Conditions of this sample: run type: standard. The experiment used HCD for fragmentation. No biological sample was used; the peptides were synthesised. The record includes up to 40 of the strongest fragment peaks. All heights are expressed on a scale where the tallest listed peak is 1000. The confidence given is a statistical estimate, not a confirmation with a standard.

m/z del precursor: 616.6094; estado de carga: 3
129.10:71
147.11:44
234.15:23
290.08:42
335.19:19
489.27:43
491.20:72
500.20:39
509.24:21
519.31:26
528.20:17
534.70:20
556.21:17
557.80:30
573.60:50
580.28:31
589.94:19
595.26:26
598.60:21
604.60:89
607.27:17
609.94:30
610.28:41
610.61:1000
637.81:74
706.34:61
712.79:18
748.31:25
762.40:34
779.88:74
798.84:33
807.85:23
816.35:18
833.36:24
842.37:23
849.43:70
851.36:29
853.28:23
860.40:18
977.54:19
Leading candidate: EC(cam)FHC(cam)HKSNELATSK
How sure: secure, 99%
Competing matches: none in contention
Modifications: carbamidomethylation on C2 and carbamidomethylation on C5
Chemical formula: C76H118N24O26S2
Calculated mass: 1846.8091 Da
Intensity explained: 83%
Precursor neutral mass: 1846.806 Da
Explained peaks:
ion	m/z
y1 +K	147.11
y2 +S	234.15
y3 +T	335.19
y5 +LA	519.31
y7 +NE	762.40
y8 +S	849.43
y9 +K	977.54
y9 2+	489.27
y10 2+ +H	557.80
y11 2+ +C(cam)	637.81
y12 2+ +H	706.34
y13 2+ +F	779.88
y14 3+ +C(cam)	573.60
b2 +EC(cam)	290.08
b7 2+	500.20
b13 2+	807.85
b14 2+ +S	851.36
y1-H2O	129.10
b6-H2O	853.28
b7-H2O 2+	491.20
b8-H2O 2+	534.70
b11-H2O 2+	712.79
b12-H2O 2+	748.31
b13-H2O 2+	798.84
parent-H2O 3+	610.61